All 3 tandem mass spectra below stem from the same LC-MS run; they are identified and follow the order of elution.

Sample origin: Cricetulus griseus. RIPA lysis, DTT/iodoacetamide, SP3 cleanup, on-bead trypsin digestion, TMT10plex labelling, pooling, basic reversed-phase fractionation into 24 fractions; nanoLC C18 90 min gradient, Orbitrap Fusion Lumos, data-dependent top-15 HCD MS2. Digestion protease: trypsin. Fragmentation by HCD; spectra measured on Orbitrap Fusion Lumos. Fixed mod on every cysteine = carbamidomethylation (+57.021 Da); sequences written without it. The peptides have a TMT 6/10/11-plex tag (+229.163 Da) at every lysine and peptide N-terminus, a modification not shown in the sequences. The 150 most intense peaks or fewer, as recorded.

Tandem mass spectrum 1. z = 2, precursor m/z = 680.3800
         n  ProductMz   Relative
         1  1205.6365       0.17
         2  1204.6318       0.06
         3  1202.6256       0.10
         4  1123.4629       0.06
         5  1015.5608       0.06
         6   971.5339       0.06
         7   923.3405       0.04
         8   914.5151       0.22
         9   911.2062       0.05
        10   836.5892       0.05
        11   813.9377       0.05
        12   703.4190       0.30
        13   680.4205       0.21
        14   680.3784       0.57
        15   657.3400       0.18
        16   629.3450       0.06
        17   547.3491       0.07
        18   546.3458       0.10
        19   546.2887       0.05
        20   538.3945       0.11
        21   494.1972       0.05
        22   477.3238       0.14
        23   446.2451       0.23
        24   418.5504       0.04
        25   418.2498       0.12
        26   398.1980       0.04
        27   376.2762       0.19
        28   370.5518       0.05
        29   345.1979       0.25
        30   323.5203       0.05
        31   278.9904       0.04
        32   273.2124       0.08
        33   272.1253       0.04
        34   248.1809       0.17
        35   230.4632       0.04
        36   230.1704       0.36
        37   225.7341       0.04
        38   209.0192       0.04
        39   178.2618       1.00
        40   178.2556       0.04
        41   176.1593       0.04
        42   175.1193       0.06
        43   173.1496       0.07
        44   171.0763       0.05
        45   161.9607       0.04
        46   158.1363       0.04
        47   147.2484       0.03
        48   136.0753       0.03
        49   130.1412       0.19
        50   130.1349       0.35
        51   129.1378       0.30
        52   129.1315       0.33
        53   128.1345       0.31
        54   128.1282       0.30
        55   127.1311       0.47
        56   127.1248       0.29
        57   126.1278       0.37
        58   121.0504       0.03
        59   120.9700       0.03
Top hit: DTPNPETK (confidence 0.95)
Modifications: only the fixed ones
Formula: C53[13C]8H100N12[15N]2O20
Precursor error: +0.5 ppm
Intensity explained: 63%
Bonds covered: 5 of 7
Measured neutral mass: 1358.745 Da
Stretches of unproven order: P3-N4, P5-E6
Peak identities: 126.1278 is reporter ion, 127.1248 is reporter ion, 127.1311 is reporter ion, 128.1282 is reporter ion, 128.1345 is reporter ion, 129.1315 is reporter ion, 129.1378 is reporter ion, 130.1349 is reporter ion, 130.1412 is reporter ion, 230.1704 is cleaved tag, 345.1979 is b1, 376.2762 is y1, 418.2498 is a2, 446.2451 is b2, 477.3238 is y2, 629.3450 is a4, 657.3400 is b4, 680.3784 is parent++, 703.4190 is y4, 914.5151 is y6, 1015.5608 is y7

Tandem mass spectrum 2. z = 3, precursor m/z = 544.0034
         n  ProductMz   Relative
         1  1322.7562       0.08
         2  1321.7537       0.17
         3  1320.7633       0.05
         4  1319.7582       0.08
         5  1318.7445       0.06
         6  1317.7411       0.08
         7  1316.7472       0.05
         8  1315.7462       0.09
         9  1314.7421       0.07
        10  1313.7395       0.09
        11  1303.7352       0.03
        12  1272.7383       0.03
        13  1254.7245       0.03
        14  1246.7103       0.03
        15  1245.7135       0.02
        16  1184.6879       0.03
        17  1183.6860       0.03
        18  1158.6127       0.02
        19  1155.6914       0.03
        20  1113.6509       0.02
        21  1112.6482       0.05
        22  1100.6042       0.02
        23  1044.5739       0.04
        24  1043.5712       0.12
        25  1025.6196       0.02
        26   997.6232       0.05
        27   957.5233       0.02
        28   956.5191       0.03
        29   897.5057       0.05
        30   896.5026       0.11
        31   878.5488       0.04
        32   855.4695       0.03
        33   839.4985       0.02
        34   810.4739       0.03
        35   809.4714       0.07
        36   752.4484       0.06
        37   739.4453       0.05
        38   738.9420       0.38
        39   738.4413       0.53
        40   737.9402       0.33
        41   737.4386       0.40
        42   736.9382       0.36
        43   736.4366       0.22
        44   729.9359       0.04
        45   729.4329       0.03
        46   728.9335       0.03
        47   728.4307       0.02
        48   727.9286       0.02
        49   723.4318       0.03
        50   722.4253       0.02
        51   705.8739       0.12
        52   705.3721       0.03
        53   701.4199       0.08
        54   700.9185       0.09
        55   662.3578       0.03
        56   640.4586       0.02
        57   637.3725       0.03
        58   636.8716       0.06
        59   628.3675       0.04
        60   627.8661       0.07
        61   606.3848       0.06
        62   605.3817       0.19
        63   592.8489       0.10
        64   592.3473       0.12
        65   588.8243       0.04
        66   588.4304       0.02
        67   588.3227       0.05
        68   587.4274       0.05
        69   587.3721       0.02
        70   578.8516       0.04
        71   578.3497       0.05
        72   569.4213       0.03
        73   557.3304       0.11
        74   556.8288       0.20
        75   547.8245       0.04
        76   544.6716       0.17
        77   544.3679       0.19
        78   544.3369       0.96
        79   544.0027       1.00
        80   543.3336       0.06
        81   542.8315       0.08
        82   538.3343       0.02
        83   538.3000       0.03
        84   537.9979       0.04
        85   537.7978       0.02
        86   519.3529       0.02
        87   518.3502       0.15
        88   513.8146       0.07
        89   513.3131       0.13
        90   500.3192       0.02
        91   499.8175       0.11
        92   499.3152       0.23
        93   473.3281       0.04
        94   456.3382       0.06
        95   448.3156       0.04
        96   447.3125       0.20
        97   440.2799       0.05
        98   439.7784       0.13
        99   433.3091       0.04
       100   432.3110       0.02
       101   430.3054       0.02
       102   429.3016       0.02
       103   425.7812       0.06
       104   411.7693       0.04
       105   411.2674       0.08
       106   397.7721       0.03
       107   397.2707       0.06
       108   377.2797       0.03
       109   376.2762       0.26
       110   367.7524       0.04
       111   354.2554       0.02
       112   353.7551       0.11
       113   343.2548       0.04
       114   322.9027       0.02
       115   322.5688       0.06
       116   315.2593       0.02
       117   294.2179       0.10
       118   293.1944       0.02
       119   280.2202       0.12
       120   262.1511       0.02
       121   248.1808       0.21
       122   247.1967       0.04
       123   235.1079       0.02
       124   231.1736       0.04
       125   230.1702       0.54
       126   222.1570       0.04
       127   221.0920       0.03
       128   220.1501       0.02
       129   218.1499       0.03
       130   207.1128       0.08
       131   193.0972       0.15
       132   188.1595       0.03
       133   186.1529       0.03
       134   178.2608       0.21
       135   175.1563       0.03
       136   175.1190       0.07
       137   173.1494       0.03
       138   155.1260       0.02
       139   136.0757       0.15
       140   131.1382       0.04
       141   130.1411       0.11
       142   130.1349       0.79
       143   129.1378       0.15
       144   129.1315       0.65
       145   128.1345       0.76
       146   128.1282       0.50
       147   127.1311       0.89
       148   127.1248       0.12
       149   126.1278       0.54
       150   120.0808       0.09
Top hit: KFSGFSAAK (confidence 0.99)
Modifications: only the fixed ones
Formula: C68[13C]12H127N14[15N]3O18
Precursor error: +1.5 ppm
Intensity explained: 60%
Bonds covered: 8 of 8
Protein: DNA ligase (Lig3, G3GTU1)
Measured neutral mass: 1628.988 Da
Stretches of unproven order: none
Peak identities: 120.0808 is immonium F, 126.1278 is reporter ion, 127.1248 is reporter ion, 127.1311 is reporter ion, 128.1282 is reporter ion, 128.1345 is reporter ion, 129.1315 is reporter ion, 129.1378 is reporter ion, 130.1349 is reporter ion, 130.1411 is reporter ion, 131.1382 is reporter ion, 230.1702 is cleaved tag, 231.1736 is cleaved tag isotope, 294.2179 is b1++, 367.7524 is b2++, 376.2762 is y1, 377.2797 is y1 isotope, 411.2674 is b3++, 411.7693 is b3++ isotope, 429.3016 is y2-H2O, 439.7784 is b4++, 440.2799 is b4++ isotope, 447.3125 is y2, 448.3156 is y2 isotope, 513.3131 is b5++, 513.8146 is b5++ isotope, 518.3502 is y3, 519.3529 is y3 isotope, 537.9979 is parent-H2O+++, 538.3343 is parent-H2O+++ isotope, 544.0027 is parent+++, 544.3369 is parent+++ isotope, 544.6716 is parent+++ 2nd isotope, 547.8245 is b6-H2O++, 556.8288 is b6++, 557.3304 is b6++ isotope, 587.3721 is y4-H2O, 587.4274 is b1, 588.4304 is b1 isotope, 592.3473 is b7++, 592.8489 is b7++ isotope, 605.3817 is y4, 606.3848 is y4 isotope, 627.8661 is b8++, 628.3675 is b8++ isotope, 752.4484 is y5, 809.4714 is y6, 810.4739 is y6 isotope, 878.5488 is b4, 896.5026 is y7, 897.5057 is y7 isotope, 997.6232 is a5, 1025.6196 is b5, 1043.5712 is y8, 1044.5739 is y8 isotope, 1112.6482 is b6, 1113.6509 is b6 isotope, 1155.6914 is a7, 1183.6860 is b7, 1184.6879 is b7 isotope, 1254.7245 is b8

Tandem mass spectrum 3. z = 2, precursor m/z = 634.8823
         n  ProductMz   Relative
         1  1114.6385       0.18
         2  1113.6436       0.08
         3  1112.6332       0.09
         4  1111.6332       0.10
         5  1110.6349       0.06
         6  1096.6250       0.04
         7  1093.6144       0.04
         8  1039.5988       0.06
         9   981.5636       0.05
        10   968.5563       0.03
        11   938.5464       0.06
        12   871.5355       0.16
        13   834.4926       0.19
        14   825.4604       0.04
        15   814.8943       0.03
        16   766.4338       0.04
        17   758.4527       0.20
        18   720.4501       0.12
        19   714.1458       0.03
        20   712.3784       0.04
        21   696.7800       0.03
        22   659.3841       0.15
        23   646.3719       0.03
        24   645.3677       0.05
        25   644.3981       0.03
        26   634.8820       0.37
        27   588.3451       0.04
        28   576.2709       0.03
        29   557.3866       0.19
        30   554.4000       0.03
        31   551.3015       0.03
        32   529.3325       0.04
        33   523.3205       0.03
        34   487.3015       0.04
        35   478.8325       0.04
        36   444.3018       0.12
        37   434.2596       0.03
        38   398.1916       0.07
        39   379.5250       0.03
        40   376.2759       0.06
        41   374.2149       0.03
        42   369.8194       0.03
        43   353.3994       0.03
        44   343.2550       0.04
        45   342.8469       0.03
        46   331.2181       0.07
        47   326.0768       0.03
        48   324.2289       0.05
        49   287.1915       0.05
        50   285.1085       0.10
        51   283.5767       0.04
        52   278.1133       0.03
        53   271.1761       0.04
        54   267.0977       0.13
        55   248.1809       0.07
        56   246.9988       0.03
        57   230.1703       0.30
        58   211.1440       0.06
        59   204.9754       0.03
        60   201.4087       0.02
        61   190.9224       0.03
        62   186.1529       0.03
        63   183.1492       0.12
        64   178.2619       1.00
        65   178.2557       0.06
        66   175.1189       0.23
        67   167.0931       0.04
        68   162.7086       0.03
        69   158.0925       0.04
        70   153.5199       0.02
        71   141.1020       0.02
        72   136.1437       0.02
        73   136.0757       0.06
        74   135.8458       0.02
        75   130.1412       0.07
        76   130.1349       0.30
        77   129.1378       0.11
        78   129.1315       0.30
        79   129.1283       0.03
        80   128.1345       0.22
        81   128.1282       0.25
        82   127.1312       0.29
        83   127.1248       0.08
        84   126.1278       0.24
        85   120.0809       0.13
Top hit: TLLYNFIR (confidence 0.99)
Modifications: only the fixed ones
Formula: C58[13C]4H98N13[15N]O14
Precursor error: +0.7 ppm
Intensity explained: 49%
Bonds covered: 7 of 7
Measured neutral mass: 1267.750 Da
Stretches of unproven order: none
Peak identities: 120.0809 is immonium F, 126.1278 is reporter ion, 127.1248 is reporter ion, 127.1312 is reporter ion, 128.1282 is reporter ion, 128.1345 is reporter ion, 129.1283 is reporter ion, 129.1315 is reporter ion, 129.1378 is reporter ion, 130.1349 is reporter ion, 130.1412 is reporter ion, 136.0757 is immonium Y, 158.0925 is y1-NH3, 175.1189 is y1, 230.1703 is cleaved tag, 271.1761 is y2-NH3, 331.2181 is b1, 444.3018 is b2, 557.3866 is b3, 634.8820 is parent++, 712.3784 is y5, 720.4501 is b4, 825.4604 is y6, 834.4926 is b5, 938.5464 is y7, 981.5636 is b6